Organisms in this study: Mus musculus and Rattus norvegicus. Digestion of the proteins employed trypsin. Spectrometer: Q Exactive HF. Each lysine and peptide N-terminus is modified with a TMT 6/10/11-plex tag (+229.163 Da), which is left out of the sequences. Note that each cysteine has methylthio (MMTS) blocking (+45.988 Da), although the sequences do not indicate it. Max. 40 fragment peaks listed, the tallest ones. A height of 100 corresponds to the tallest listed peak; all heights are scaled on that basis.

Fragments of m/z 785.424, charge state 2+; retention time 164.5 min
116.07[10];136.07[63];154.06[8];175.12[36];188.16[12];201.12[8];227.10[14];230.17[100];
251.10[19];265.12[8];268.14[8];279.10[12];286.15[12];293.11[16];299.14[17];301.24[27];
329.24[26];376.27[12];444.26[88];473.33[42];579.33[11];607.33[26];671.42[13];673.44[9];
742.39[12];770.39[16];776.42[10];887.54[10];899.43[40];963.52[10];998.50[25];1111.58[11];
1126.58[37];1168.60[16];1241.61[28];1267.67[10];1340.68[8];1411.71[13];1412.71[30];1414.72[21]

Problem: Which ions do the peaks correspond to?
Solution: 175.12: y1 +R; 671.42: y6; 963.52: y8 +YE; 1126.58: y9 +Y; 1241.61: y10 +D; 329.24: b1 +V; 444.26: b2 +D; 607.33: b3 +Y; 770.39: b4 +Y; 899.43: b5 +E; 998.50: b6 +V; 1111.58: b7 +L; 1168.60: b8 +G; 1267.67: b9 +V; 286.15: y2-NH3; 301.24: a1; 579.33: a3; 742.39: a4; 776.42: precursor-H2O^2; 251.10: internal-DY-CO; 265.12: internal-YE-CO; 279.10: internal-DY; 293.11: internal-YE; 136.07: immonium Y; 230.17: intact tag

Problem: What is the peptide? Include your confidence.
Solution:
1) VDYYEVLGVQR (confidence 0.99)

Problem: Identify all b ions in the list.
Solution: b1, b2, b3, b4, b5, b6, b7, b8 and b9.

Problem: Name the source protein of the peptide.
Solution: DnaJ homolog subfamily B member 6 (Dnajb6, O54946, Mus musculus), residues 2 to 12; it is shared, with other genes numbering 4.

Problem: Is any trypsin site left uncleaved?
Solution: No site was missed.

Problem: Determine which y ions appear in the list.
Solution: y1, y6, y8, y9 and y10.